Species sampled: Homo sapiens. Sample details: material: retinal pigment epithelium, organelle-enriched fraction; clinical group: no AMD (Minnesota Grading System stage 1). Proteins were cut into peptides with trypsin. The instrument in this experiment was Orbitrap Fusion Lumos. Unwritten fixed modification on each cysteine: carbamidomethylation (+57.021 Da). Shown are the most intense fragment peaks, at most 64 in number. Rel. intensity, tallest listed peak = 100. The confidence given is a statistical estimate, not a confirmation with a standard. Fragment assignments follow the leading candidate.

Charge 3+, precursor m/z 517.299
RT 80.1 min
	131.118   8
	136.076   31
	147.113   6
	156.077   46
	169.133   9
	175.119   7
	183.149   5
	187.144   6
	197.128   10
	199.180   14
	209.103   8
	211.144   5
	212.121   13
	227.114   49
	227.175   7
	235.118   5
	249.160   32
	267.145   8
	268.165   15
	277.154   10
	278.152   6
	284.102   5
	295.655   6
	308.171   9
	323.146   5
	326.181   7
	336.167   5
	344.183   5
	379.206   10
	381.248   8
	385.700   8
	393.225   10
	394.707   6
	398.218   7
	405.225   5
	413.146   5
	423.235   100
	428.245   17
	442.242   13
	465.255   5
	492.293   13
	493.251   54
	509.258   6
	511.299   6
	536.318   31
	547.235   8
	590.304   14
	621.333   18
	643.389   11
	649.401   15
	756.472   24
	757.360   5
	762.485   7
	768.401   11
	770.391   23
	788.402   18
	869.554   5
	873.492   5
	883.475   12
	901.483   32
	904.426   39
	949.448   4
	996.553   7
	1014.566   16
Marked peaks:
156.077: y1
227.114: y2
326.181: y3
423.235: y4
212.121: y4^2+
536.318: y5
649.401: y6
762.485: y7
308.171: b3
379.206: b4
493.251: b5
590.304: b6
295.655: b6^2+
344.183: b7^2+
788.402: b8
394.707: b8^2+
901.483: b9
1014.566: b10
209.103: y2-H2O
405.225: y4-H2O
770.391: b8-H2O
385.700: b8-H2O^2+
883.475: b9-H2O
442.242: b9-H2O^2+
996.553: b10-H2O
465.255: a5
873.492: a9
511.299: parent-H2O^3+
169.133: PV-CO internal
183.149: LP-CO internal
197.128: PV internal
199.180: LL-CO internal
211.144: LP internal
227.175: LL internal
268.165: PVA internal
323.146: HAN internal
381.248: LPVA internal
First choice: AVHANPPTLLLPVAH (high, 99%)
Mods: none | Formula: C72H116N20O18 | Theoretical neutral mass: 1548.8776 Da | Explained intensity: 66% | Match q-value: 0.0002 | Taxon: Homo sapiens | Order not fixed by the main ion series: A1-H3